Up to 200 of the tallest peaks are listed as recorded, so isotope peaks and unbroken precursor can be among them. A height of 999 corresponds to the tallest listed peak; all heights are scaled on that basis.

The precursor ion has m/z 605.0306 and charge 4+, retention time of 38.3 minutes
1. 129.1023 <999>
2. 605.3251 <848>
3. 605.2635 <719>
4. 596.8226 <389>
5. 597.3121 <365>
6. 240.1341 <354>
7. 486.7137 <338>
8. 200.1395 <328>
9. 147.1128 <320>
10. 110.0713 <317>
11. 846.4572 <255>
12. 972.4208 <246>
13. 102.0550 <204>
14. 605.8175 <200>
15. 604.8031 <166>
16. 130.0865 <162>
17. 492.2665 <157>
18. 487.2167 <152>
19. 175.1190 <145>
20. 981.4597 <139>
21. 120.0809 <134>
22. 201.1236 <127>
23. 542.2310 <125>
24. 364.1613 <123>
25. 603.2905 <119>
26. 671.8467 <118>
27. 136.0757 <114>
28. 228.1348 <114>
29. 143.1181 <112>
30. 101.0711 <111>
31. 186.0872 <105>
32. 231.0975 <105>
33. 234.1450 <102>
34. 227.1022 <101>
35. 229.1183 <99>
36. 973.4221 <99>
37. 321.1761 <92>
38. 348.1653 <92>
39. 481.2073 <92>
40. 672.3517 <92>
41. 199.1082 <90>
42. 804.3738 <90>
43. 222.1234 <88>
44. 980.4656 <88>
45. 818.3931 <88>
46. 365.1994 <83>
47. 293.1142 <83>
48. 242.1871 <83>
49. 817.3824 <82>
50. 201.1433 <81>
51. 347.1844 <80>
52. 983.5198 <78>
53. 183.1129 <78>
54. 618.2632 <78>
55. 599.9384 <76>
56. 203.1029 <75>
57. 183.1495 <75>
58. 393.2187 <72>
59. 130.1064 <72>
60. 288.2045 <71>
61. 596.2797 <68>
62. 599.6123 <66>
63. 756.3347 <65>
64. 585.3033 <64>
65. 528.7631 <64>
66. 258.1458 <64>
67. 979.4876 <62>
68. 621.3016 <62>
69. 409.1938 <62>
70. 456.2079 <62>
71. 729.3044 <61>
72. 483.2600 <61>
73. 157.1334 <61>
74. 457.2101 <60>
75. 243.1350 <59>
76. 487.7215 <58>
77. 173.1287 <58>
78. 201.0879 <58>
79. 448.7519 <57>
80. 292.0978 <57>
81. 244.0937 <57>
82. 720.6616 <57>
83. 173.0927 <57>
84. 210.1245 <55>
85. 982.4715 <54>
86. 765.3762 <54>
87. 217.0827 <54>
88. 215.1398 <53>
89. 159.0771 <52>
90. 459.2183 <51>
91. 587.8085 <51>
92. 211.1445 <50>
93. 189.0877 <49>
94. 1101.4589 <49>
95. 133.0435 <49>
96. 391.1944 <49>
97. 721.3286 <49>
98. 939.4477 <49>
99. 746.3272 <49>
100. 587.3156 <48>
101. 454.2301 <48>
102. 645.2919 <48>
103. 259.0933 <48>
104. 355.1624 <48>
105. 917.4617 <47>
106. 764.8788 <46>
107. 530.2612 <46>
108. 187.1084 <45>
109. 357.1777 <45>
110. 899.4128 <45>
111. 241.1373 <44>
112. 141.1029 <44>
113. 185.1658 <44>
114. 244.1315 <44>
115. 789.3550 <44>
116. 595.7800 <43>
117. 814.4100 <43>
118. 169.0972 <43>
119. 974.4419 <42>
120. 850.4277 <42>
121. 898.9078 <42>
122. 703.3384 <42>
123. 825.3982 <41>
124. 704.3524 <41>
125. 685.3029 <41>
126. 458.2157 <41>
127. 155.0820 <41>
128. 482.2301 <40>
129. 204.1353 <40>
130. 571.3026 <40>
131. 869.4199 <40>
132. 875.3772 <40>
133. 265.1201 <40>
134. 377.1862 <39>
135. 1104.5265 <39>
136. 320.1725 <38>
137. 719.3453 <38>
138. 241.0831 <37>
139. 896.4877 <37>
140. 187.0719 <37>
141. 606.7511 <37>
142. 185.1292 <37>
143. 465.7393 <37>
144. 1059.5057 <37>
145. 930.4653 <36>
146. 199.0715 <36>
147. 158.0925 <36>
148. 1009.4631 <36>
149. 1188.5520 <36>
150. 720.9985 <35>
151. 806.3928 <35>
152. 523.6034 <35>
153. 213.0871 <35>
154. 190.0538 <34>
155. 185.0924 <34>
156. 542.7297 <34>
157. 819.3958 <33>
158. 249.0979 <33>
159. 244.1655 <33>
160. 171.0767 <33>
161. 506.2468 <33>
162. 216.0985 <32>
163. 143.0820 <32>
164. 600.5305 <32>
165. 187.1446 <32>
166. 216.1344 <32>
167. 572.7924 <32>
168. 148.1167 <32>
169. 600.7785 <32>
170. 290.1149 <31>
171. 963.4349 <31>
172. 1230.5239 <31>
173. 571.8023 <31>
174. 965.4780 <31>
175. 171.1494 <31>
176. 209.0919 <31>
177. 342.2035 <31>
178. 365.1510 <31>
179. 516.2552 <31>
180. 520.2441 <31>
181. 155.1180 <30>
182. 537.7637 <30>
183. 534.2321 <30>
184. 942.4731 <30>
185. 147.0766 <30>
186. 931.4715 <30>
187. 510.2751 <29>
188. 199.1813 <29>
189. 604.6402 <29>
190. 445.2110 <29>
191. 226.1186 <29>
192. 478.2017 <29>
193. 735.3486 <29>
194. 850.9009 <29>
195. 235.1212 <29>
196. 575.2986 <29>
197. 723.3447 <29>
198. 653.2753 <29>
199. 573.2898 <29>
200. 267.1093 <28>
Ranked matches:
* EKPEHPLENLEEPEQHC[Carbamidomethyl]SSK (prob. 0.99)
Molecular formula: C101H157N29O38S
Precursor error: -1.3 ppm
Explained intensity: 35%
Backbone bonds with an ion: 14 of 19
Source protein: Isoform 2 of Coiled-coil domain-containing protein 50 (CCDC50, Q8IVM0-2)
Measured neutral mass: 2416.093 Da
Order not shown by the fragments: E1-K2, P3-E4, P6-N9
Ions assigned: Imm-Q at 101.0711, a1 at 102.0550, Imm-H at 110.0713, y1-18 at 129.1023, y1-17 at 130.0865, y1-18+i at 130.1064, Imm-C(cam) at 133.0435, y1 at 147.1128, y1+i at 148.1167, b3-18^2 at 169.0972, y2-18 at 216.1344, y2 at 234.1450, b2-18 at 240.1341, b2-18+i at 241.1373, b2 at 258.1458, y3 at 321.1761, internal PEQ at 355.1624, internal LEN at 357.1777, internal PEH at 364.1613, y6-17^2 at 365.1510, internal PLEN at 454.2301, y8-17^2 at 478.2017, y4 at 481.2073, y8^2 at 486.7137, y8^2+i at 487.2167, y8^2+2i at 487.7215, b9-18^2 at 528.7631, b9^2 at 537.7637, y9-18^2 at 542.2310, y9-18^2+i at 542.7297, b10-18^2 at 585.3033, y15^3 at 599.6123, precursor-18^4 at 600.5305, precursor-17^4 at 600.7785, b5-18 at 603.2905, y10-18^2 at 606.7511, y5 at 618.2632, b5 at 621.3016, y16^3 at 645.2919, internal PEHPLE at 703.3384, y18^3 at 720.6616, y18^3+i at 720.9985, y18^3+2i at 721.3286, b12^2 at 723.3447, y6-17 at 729.3044, y6 at 746.3272, b7-17 at 814.4100, y7 at 875.3772, y15^2 at 898.9078, y15^2+i at 899.4128, b8-18 at 942.4731, y8 at 972.4208, y8+i at 973.4221, y9 at 1101.4589, y10 at 1230.5239

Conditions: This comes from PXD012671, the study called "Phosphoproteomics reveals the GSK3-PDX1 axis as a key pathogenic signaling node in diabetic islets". Organisms in this study: Homo sapiens and Mus musculus. The sample: material: pancreatic islets. The proteins had been digested by trypsin. The mass spectrometer used was Q Exactive, with HCD as the fragmentation method.